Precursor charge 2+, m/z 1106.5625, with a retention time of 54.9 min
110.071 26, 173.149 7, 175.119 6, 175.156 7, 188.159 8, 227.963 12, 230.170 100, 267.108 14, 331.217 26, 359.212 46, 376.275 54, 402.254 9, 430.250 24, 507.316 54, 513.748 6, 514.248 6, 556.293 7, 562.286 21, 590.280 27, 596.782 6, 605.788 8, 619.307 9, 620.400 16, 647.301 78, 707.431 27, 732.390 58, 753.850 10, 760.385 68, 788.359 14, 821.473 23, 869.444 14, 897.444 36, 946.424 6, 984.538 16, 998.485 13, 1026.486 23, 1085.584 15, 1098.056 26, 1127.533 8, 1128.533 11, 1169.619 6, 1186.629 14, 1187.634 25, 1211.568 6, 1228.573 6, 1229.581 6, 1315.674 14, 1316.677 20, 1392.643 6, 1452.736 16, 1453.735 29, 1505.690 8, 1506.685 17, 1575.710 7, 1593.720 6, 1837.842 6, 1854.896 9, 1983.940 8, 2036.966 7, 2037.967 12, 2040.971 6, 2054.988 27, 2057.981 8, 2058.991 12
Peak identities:
y1 +K(tmt): 376.275
y2 +M: 507.316
y3 +I: 620.400
y4 +S: 707.431
y5 +N: 821.473
y6 +Y: 984.538
y7 +T: 1085.584
y8 +T: 1186.629
y9 +E: 1315.674
y10 +H: 1452.736
b1 +(tmt)-E: 359.212
b2 +A: 430.250
b3 +C(cam): 590.280
b4 +G: 647.301
b5 +I: 760.385
b6 +H: 897.444
b7 +E: 1026.486
b7^2: 513.748
b8 +T: 1127.533
b9 +T: 1228.573
b11 +YN: 1505.690
b9-18^2: 605.788
a1: 331.217
a2: 402.254
a3: 562.286
a4: 619.307
a5: 732.390
a6: 869.444
a7: 998.485
precursor-17^2: 1098.056
internal HE: 267.108
imm(H): 110.071
tag ion: 230.170
b7^2 isotope: 514.248
b8 isotope: 1128.533
b9 isotope: 1229.581
y9 isotope: 1316.677
Plausible peptides:
  (tmt)-EAC(cam)GIHETTYNSIMK(tmt) | 0.99
Molecular formula: C89[13C]8H156N22[15N]2O30S2
Monoisotopic mass: 2211.1070 Da
Mass error: +1.6 ppm
Matched intensity: 77%
Bond coverage: 14 of 14
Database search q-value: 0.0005
Measured neutral mass: 2211.110 Da
Specificity: one end was not made by the enzyme

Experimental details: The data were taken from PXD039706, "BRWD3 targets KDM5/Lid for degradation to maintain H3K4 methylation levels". Organism: Drosophila melanogaster. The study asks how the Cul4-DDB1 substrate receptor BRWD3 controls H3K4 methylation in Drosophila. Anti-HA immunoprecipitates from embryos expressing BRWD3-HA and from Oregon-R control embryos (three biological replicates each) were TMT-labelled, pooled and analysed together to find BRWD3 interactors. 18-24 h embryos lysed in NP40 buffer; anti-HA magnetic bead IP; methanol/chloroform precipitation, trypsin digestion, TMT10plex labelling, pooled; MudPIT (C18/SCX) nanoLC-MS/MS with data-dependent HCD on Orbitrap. Experimental condition: material: embryos; time: 18-24 h after egg laying; extract: anti-HA immunoprecipitation; mixed conditions: BRWD3-HA IP and Oregon-R control IP, 3 replicates each. Proteins were cut into peptides with trypsin. Instrument and fragmentation method: Orbitrap Fusion, HCD.